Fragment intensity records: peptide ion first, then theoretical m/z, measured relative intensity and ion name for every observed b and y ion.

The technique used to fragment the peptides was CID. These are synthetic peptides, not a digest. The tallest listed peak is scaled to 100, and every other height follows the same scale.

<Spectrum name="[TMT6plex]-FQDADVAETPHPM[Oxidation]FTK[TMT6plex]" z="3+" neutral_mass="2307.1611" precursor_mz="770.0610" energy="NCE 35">
<mass_to_charge>376.2757 377.2386 434.7436 477.3234 503.2731 505.2972 551.7995 602.3233 620.3242 624.3918 666.8446 691.3613 702.3632 720.8515 751.8974 806.3882 844.9294 868.4800 902.4429 905.4566 966.9536 976.4937 1005.5389 1102.5917 1105.5364 1206.5840 1440.6957</mass_to_charge>
<int>10.5 10.5 42.1 15.8 26.3 5.3 47.4 63.1 68.4 26.3 5.3 5.3 10.5 63.1 52.6 68.4 63.1 100.0 5.3 26.3 10.5 21.1 5.3 15.8 57.9 57.9 15.8</int>
<ion>"y1" "b1" "y5^2+" "y2" "y6^2+" "b2" "y7^2+" "y8^2+" "b3" "y3" "y9^2+" "b4" "y10^2+" "b11^2+" "y11^2+" "b5" "y13^2+" "y5" "y14^2+" "b6" "b15^2+" "b7" "y6" "y7" "b8" "b9" "b11"</ion>
</Spectrum>

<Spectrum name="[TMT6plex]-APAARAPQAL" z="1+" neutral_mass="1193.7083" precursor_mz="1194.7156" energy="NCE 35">
<mass_to_charge>398.2601 428.2504 469.2972 499.2875 540.3343 655.3886 696.4354 726.4257 767.4725 797.4628 864.5253 894.5156 992.5839 1063.6210</mass_to_charge>
<int>2.0 6.0 19.0 5.0 26.0 11.0 100.0 8.0 47.0 2.0 5.0 47.0 27.0 64.0</int>
<ion>"b2" "y4" "b3" "y5" "b4" "y6" "b5" "y7" "b6" "y8" "b7" "y9" "b8" "b9"</ion>
</Spectrum>

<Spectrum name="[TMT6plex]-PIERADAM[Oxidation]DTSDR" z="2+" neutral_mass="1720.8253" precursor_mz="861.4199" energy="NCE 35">
<mass_to_charge>377.1779 440.3070 478.2256 569.3496 593.2526 622.8108 725.4507 740.2880 774.3641 796.4879 811.3251 911.5148 926.3520 982.5519 997.3891 1153.4902 1244.6143 1547.7209</mass_to_charge>
<int>3.4 1.7 79.3 15.5 5.2 1.7 6.9 1.7 29.3 5.2 60.4 100.0 3.4 1.7 3.4 3.4 51.7 39.6</int>
<ion>"y3" "b2" "y4" "b3" "y5" "b9^2+" "b4" "y6" "b12^2+" "b5" "y7" "b6" "y8" "b7" "y9" "y10" "b9" "b12"</ion>
</Spectrum>

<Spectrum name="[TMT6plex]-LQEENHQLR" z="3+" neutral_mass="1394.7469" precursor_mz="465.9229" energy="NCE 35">
<mass_to_charge>175.1190 277.1639 288.2030 334.1854 343.2543 398.7067 416.2616 471.3128 490.7536 527.2573 553.3205 554.7828 600.3555 611.3249 667.3634 729.3980 796.4060 843.4410 980.4999</mass_to_charge>
<int>13.2 47.1 29.4 64.7 23.5 23.5 100.0 17.7 51.5 5.9 44.1 41.2 66.2 20.6 25.0 54.4 4.4 29.4 1.5</int>
<ion>"y1" "y4^2+" "y2" "y5^2+" "b1" "y6^2+" "y3" "b2" "b6^2+" "y8^2+" "y4" "b7^2+" "b3" "b8^2+" "y5" "b4" "y6" "b5" "b6"</ion>
</Spectrum>

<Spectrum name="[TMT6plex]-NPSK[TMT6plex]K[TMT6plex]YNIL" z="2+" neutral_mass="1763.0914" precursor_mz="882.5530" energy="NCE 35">
<mass_to_charge>344.2131 528.2979 618.9077 621.9105 703.4421 710.9500 760.4636 817.0057 1236.8080 1323.8401 1420.8928</mass_to_charge>
<int>13.0 1.0 2.0 11.0 19.0 51.0 100.0 71.0 3.0 2.0 24.0</int>
<ion>"b1" "b3" "y6^2+" "b5^2+" "b6^2+" "y8^2+" "b7^2+" "b8^2+" "y6" "y7" "y8"</ion>
</Spectrum>

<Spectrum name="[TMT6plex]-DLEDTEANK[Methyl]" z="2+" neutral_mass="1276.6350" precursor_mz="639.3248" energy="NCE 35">
<mass_to_charge>275.1714 345.1971 346.2085 458.2812 475.2511 576.2988 587.3238 691.3257 702.3508 803.3984 820.3683 932.4410 933.4524 1003.4781 1117.5211</mass_to_charge>
<int>5.0 15.0 33.0 7.0 3.0 72.0 19.0 9.0 100.0 12.0 6.0 48.0 30.0 16.0 13.0</int>
<ion>"y2" "b1" "y3" "b2" "y4" "y5" "b3" "y6" "b4" "b5" "y7" "b6" "y8" "b7" "b8"</ion>
</Spectrum>

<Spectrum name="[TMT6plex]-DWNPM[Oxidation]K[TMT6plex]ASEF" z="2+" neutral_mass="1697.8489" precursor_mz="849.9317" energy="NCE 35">
<mass_to_charge>345.1971 531.2765 623.8364 645.3194 659.3549 702.8709 767.3922 1054.5441</mass_to_charge>
<int>40.0 20.0 20.0 80.0 40.0 20.0 100.0 40.0</int>
<ion>"b1" "b2" "b6^2+" "b3" "b7^2+" "b8^2+" "b9^2+" "y7"</ion>
</Spectrum>